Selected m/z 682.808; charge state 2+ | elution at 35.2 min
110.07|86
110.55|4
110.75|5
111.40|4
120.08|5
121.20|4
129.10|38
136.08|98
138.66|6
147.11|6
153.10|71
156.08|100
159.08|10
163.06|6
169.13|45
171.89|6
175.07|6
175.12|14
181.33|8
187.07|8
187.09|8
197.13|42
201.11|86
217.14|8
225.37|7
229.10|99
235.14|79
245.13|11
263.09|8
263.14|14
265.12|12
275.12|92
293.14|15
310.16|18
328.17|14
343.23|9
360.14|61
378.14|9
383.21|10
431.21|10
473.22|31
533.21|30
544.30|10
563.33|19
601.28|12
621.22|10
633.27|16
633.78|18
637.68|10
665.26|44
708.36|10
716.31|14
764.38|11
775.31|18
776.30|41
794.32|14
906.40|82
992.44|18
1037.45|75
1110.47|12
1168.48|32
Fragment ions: 156.08 [y1], 293.14 [y2], 665.26 [y5], 906.40 [y7], 1037.45 [y8], 1168.48 [y9], 633.27 [y10^2], 197.13 [b2], 328.17 [b3], 275.12 [y2-18], 533.21 [y4-17], 775.31 [y6-18], 776.30 [y6-17], 310.16 [b3-18], 169.13 [a2], 360.14 [int. PMM], 473.22 [int. PMML], 601.28 [int. PMMLQ], 716.31 [int. PMMLQD], 110.07 [imm H], 633.78 [y10^2 13C]
Top candidate: VPMMLQDQEHH
Confidence: confident
Competing matches: nothing close
Calculated monoisotopic mass: 1363.6013 Da | Explained intensity: 53% | Residues the ladder does not order: L5-Q6, D7-E9

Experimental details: organism=Homo sapiens. Fragmented by HCD.